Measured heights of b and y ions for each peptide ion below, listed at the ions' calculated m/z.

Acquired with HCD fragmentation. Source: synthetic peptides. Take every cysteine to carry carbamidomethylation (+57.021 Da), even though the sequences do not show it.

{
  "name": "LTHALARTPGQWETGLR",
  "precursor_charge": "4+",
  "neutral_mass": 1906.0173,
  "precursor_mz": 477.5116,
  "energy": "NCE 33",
  "peaks": {"175.119": [21, "y1"], "215.139": [6, "b2"], "223.640": [4, "y4++"], "288.203": [5, "y2"], "304.182": [1, "b6++"], "345.224": [34, "y3"], "352.198": [16, "b3"], "381.201": [1, "y6++"], "423.235": [17, "b4"], "432.756": [7, "b8++"], "446.272": [100, "y4"], "509.793": [14, "b10++"], "536.319": [5, "b5"], "564.969": [2, "y15+++"], "573.823": [29, "b11++"], "575.315": [38, "y5"], "607.356": [3, "b6"], "666.862": [8, "b12++"], "686.360": [1, "y12++"], "742.902": [3, "y13++"], "761.394": [16, "y6"], "763.457": [2, "b7"], "778.421": [5, "y14++"], "864.505": [4, "b8"], "1018.579": [4, "b10"], "1146.638": [7, "b11"]}
}

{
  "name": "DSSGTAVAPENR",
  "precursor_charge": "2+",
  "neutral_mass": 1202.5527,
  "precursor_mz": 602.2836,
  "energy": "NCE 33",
  "peaks": {"175.119": [11, "y1"], "203.066": [7, "b2"], "289.162": [13, "y2"], "347.120": [4, "b4"], "448.167": [5, "b5"], "515.257": [70, "y4"], "519.205": [10, "b6"], "586.294": [100, "y5"], "685.363": [69, "y6"], "689.310": [3, "b8"], "756.400": [52, "y7"], "857.448": [15, "y8"], "914.469": [18, "y9"], "1001.501": [5, "y10"]}
}

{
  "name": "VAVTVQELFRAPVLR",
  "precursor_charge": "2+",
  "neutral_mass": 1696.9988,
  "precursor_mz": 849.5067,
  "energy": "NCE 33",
  "peaks": {"171.113": [38, "b2"], "175.119": [100, "y1"], "270.181": [20, "b3"], "288.203": [7, "y2"], "371.229": [34, "b4"], "387.271": [2, "y3"], "470.297": [8, "b5"], "484.324": [28, "y4"], "486.311": [26, "y8++"], "550.832": [3, "y9++"], "555.361": [36, "y5"], "572.330": [3, "b10++"], "598.356": [4, "b6"], "607.848": [3, "b11++"], "614.862": [5, "y10++"], "664.396": [7, "y11++"], "705.909": [3, "b13++"], "711.462": [3, "y6"], "714.920": [12, "y12++"], "727.398": [8, "b7"], "764.454": [8, "y13++"], "799.972": [8, "y14++"], "858.531": [4, "y7"], "971.615": [6, "y8"], "1143.652": [16, "b10"], "1214.689": [14, "b11"], "1228.716": [9, "y10"], "1311.742": [13, "b12"], "1327.784": [3, "y11"], "1410.810": [8, "b13"], "1428.832": [3, "y12"], "1523.894": [30, "b14"]}
}

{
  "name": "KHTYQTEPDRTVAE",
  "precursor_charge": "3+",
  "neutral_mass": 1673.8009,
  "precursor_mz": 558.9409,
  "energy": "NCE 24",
  "peaks": {"148.060": [34, "y1"], "219.098": [32, "y2"], "265.640": [1, "b4++"], "266.161": [4, "b2"], "318.166": [1, "y3"], "329.669": [4, "b5++"], "367.209": [3, "b3"], "380.193": [12, "b6++"], "394.201": [68, "y7++"], "444.714": [100, "b7++"], "458.722": [1, "y8++"], "493.241": [1, "b8++"], "509.246": [1, "y9++"], "530.272": [2, "b4"], "550.754": [1, "b9++"], "573.275": [1, "y10++"], "575.315": [2, "y5"], "628.805": [1, "b10++"], "654.807": [1, "y11++"], "658.331": [5, "b5"], "679.328": [3, "b11++"], "690.342": [2, "y6"], "705.331": [1, "y12++"], "728.863": [26, "b12++"], "759.378": [4, "b6"], "764.381": [30, "b13++"], "773.860": [1, "y13++"], "787.394": [82, "y7"], "888.421": [11, "b7"], "916.437": [4, "y8"], "1017.485": [3, "y9"]}
}

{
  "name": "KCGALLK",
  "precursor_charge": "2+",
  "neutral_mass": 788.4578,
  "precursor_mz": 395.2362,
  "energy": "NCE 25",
  "peaks": {"147.113": [100, "y1"], "260.197": [12, "y2"], "501.340": [30, "y5"], "530.276": [38, "b5"], "643.360": [51, "b6"], "661.370": [96, "y6"]}
}

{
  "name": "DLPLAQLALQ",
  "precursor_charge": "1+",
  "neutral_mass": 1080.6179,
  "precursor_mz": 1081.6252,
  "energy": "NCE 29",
  "peaks": {"147.076": [8, "y1"], "229.118": [4, "b2"], "260.160": [10, "y2"], "326.171": [24, "b3"], "331.198": [4, "y3"], "439.255": [25, "b4"], "444.282": [6, "y4"], "510.292": [53, "b5"], "572.340": [12, "y5"], "638.351": [57, "b6"], "643.377": [3, "y6"], "751.435": [60, "b7"], "822.472": [100, "b8"], "853.514": [28, "y8"], "935.556": [29, "b9"]}
}

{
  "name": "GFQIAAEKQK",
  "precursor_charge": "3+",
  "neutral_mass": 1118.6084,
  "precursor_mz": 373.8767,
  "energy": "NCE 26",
  "peaks": {"147.113": [15, "y1"], "205.097": [24, "b2"], "266.658": [1, "y4++"], "275.171": [11, "y2"], "302.177": [18, "y5++"], "333.156": [6, "b3"], "337.695": [36, "y6++"], "394.237": [32, "y7++"], "403.266": [20, "y3"], "458.267": [16, "y8++"], "532.309": [27, "y4"], "603.346": [45, "y5"], "674.383": [100, "y6"], "787.467": [7, "y7"]}
}